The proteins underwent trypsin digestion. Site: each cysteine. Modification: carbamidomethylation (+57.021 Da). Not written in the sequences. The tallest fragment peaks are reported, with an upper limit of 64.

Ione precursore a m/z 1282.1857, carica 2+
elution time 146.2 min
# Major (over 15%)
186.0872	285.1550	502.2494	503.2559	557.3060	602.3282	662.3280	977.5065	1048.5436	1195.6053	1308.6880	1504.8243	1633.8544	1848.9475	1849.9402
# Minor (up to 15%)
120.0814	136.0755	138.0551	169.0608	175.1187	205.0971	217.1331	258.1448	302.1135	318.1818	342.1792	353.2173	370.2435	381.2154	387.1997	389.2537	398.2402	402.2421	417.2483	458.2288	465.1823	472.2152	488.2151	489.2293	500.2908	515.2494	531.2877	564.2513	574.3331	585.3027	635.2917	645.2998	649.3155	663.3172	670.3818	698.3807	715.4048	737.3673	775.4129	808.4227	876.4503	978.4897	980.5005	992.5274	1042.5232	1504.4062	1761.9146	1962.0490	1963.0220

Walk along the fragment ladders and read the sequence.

The precursor at m/z 1282.1857 with charge 2+ has a neutral mass of 2562.357 Da.

In the y series, reading runs from the C-terminus and begins at water plus a proton (19.018):
y1 175.1187: +156.1009 = R
y3 402.2421: +227.1234 = maybe A + R, or L/I + N, or Q + V; order not shown
y4 531.2877: +129.0456 = E
y5 662.3280: +131.0403 = M
y6 775.4129: +113.0849 = L/I
y7 876.4503: +101.0374 = T
y8 977.5065: +101.0562 = T
y9 1048.5436: +71.0371 = A
y10 1195.6053: +147.0617 = F
y11 1308.6880: +113.0827 = L/I
y13 1504.8243: +196.1363 = maybe P + V; order not shown
y14 1633.8544: +129.0301 = E
y15 1761.9146: +128.0602 = Q
y16 1848.9475: +87.0329 = S
y17 1962.0490: +113.1015 = L/I
Final y -> MH+: 601.32 = a stretch of undetermined residues

b series, reading in from the N-terminus, initial value a proton (1.007):
b2 186.0872: +185.0799 = maybe A + N, or G + Q; order not shown
b3 285.1550: +99.0678 = V
b4 398.2402: +113.0852 = L/I
b6 602.3282: +204.0880 = maybe F + G; order not shown
b7 715.4048: +113.0766 = L/I

So far the sequence reads (185.0799 Da)VL(204.0880 Da)LSQE(196.1363 Da)LFATTLME(227.1234 Da)R, with masses in place of the unread parts. I and L are not distinguished.

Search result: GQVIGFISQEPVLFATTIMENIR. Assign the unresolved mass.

GQ weighs 185.080, for the gap of 185.0799.
GF weighs 204.090, for the gap of 204.0880.
PV weighs 196.121, for the gap of 196.1363.
NI weighs 227.127, for the gap of 227.1234.
Calculated mass 2562.352 Da; observed 2562.357 Da.

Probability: 99%
Assigned peaks: 1504.8243 (y13), 186.0872 (b2), 285.1550 (b3), 1849.9402 (y16+i), 1048.5436 (y9), 1848.9475 (y16), 1195.6053 (y10), 662.3280 (y5), 1633.8544 (y14), 1308.6880 (y11), 977.5065 (y8), 602.3282 (b6), 120.0814 (imm F), 318.1818 (int(IGF)), 715.4048 (b7), 585.3027 (b6-NH3), 876.4503 (y7), 775.4129 (y6), 1761.9146 (y15), 574.3331 (a6), 398.2402 (b4), 175.1187 (y1), 402.2421 (y3), 381.2154 (b4-NH3), 417.2483 (int(VIGF)), 488.2151 (int(IMEN)), 531.2877 (y4), 205.0971 (int(GF)), 698.3807 (b7-NH3), 1042.5232 (b10-NH3), 645.2998 (y5-NH3), 1962.0490 (y17), 370.2435 (a4), 169.0608 (b2-NH3), 808.4227 (y14-H2O^2)